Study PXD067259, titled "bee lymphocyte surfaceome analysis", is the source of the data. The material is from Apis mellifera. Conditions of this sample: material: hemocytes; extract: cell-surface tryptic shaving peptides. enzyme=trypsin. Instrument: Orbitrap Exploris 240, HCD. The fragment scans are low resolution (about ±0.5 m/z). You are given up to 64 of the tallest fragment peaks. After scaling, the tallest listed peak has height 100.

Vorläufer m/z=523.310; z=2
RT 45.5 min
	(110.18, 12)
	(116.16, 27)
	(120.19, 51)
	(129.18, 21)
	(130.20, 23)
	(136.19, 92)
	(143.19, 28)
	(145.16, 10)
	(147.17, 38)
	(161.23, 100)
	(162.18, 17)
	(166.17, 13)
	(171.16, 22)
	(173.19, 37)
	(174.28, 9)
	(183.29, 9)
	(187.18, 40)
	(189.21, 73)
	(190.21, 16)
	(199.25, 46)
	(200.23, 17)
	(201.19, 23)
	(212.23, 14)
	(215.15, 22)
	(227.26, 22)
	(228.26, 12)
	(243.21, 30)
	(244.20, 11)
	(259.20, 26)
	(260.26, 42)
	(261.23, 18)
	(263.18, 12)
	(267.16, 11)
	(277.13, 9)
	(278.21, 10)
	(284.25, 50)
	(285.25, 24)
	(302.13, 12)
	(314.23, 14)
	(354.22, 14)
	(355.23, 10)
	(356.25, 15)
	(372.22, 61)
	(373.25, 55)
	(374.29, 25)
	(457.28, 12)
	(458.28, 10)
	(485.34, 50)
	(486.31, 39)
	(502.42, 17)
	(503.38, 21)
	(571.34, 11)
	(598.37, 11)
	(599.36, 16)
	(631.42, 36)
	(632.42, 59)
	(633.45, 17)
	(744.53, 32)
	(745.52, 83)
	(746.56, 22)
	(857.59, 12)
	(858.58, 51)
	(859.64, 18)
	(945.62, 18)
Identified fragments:
147.17  y1 +K
260.26  y2 +I
502.42  y4 +EL
631.42  y5 +E
744.53  y6 +I
857.59  y7 +L
189.21  b2 +TS
302.13  b3 +L
129.18  y1-H2O
171.16  b2-H2O
284.25  b3-H2O
161.23  a2
What it could be:
1. TSLIEELIK, 99%
Modifications: none
Molecular formula: C47H84N10O16
Theoretical neutral mass: 1044.6067 Da
Intensity explained: 26%
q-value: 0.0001
Species: Apis mellifera
Neutral mass: 1044.605 Da